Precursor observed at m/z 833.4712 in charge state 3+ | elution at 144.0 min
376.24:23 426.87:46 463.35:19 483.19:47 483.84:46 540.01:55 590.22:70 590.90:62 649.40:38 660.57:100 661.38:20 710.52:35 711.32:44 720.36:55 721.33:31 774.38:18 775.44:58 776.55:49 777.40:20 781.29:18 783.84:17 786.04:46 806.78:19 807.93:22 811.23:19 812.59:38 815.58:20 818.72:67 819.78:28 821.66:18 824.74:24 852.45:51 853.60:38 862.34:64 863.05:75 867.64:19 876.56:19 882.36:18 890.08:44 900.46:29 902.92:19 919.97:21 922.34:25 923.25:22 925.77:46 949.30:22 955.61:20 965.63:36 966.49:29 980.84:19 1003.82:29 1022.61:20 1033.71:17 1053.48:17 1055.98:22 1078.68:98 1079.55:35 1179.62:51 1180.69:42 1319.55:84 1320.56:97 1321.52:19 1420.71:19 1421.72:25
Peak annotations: b10++ = 590.22, y11++ = 660.57, y12++ = 711.32, y7 = 775.44, b6 = 781.29, b7 = 852.45, b14++ = 862.34, y8 = 922.34, b8 = 965.63, y19++ = 1022.61, b18++ = 1055.98, b9 = 1078.68, b9 isotope = 1079.55, b10 = 1179.62, b10 isotope = 1180.69, y11 = 1319.55, y12 = 1420.71
First choice: (+229.16)-QPVGVAAIITPWNFPSAMITR (prob. 0.99)
Molecular formula: C113[13C]4H185N28[15N]O29S
Calculated mass: 2497.3718 Da
Error: +8.0 ppm
Intensity explained: 35%
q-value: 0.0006
Organism: Mus musculus
Stretches of unproven order: Q1-P2, V3-A6, P11-N13, P15-M18, I19-R21

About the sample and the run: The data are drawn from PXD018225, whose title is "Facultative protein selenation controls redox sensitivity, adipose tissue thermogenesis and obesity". Sample source (organism): Mus musculus. Peptides were produced with trypsin as the protease. Instrument used: LTQ Orbitrap Velos. Fragmentation used: CID. Fragment masses are of low resolution, good to about 0.5 m/z.